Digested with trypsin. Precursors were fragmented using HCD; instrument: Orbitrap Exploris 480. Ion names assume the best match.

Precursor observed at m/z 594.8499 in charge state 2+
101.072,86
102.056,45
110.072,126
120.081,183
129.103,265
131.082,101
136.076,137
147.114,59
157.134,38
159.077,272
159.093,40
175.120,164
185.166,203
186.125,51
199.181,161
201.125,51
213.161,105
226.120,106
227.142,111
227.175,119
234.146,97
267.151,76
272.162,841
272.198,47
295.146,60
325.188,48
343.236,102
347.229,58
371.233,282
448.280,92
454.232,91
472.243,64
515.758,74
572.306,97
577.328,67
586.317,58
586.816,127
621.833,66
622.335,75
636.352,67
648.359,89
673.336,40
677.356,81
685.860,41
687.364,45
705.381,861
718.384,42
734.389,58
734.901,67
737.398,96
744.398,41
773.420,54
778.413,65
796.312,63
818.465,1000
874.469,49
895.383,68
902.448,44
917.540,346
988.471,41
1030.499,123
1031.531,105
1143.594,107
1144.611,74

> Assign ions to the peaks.
147.114: y1+
234.146: y2+
347.229: y3+
448.280: y4+
577.328: y5+
648.359: y6+
705.381: y7+
818.465: y8+
917.540: y9+
159.077: b2+
272.162: b3+
371.233: b4+
129.103: y1-H2O+
687.364: y7-H2O+
131.082: a2+
343.236: a4+
185.166: int. LV-CO
201.125: int. LS
213.161: int. LV
102.056: imm. E

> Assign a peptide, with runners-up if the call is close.
SALVIGAETLSK
Posterior probability: 99%

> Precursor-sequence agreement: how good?
The calculated m/z equals 594.8454; accordingly, the error equals +7.6 ppm.

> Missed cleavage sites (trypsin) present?
No, none.

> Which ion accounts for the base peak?
The identity of the m/z 818.465 peak is y8+: the last 8 residues (IGAETLSK), charge 1+.

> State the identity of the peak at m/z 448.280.
The identity of the m/z 448.280 peak is y4+: the last 4 residues (TLSK), charge 1+.